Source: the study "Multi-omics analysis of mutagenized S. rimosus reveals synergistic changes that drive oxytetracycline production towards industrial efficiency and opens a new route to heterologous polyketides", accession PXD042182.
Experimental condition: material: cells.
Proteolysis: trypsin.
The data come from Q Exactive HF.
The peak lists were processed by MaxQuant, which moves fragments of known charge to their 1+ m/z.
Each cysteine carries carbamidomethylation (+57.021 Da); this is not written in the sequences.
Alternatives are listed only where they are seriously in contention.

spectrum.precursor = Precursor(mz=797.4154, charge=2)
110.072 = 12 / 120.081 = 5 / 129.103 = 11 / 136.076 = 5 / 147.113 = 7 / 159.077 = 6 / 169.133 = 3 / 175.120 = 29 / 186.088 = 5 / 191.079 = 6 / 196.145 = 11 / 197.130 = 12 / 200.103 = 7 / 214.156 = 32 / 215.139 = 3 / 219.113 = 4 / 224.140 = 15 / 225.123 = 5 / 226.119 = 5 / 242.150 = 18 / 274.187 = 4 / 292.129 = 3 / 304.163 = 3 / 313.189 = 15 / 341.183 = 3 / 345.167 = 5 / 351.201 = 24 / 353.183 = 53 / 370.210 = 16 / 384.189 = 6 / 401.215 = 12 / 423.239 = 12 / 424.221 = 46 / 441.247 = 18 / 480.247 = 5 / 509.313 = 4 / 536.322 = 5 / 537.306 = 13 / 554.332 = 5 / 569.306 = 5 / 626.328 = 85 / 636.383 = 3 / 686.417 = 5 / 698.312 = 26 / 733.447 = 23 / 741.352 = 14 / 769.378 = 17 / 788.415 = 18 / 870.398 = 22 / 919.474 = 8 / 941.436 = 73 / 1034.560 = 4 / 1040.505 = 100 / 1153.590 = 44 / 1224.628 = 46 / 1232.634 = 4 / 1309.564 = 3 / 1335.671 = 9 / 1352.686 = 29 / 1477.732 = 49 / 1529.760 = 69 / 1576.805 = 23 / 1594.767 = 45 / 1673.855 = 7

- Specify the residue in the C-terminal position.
  Arginine (R)

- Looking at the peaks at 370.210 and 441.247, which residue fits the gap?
  The spacing of 71.037 matches alanine (A), whose residue mass is 71.037.

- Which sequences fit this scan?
  QLQAIVAEDGPAPER 99%

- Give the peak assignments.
  175.120: y1+ | 304.163: y2+ | 401.215: y3+ | 569.306: y5+ | 626.328: y6+ | 741.352: y7+ | 870.398: y8+ | 941.436: y9+ | 1040.505: y10+ | 1153.590: y11+ | 1224.628: y12+ | 1352.686: y13+ | 242.150: b2+ | 370.210: b3+ | 441.247: b4+ | 554.332: b5+ | 384.189: y3-NH3+ | 1335.671: y13-NH3+ | 224.140: b2-H2O+ | 225.123: b2-NH3+ | 353.183: b3-NH3+ | 423.239: b4-H2O+ | 424.221: b4-NH3+ | 536.322: b5-H2O+ | 537.306: b5-NH3+ | 214.156: a2+ | 788.415: parent-H2O++ | 200.103: internal QA | 226.119: internal GPA | 313.189: internal LQA

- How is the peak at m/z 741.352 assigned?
  You are looking at y7+ at m/z 741.352, which corresponds to the last 7 residues (DGPAPER), charge 1+.

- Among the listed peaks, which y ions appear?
  y1, y2, y3, y5, y6, y7, y8, y9, y10, y11, y12 and y13.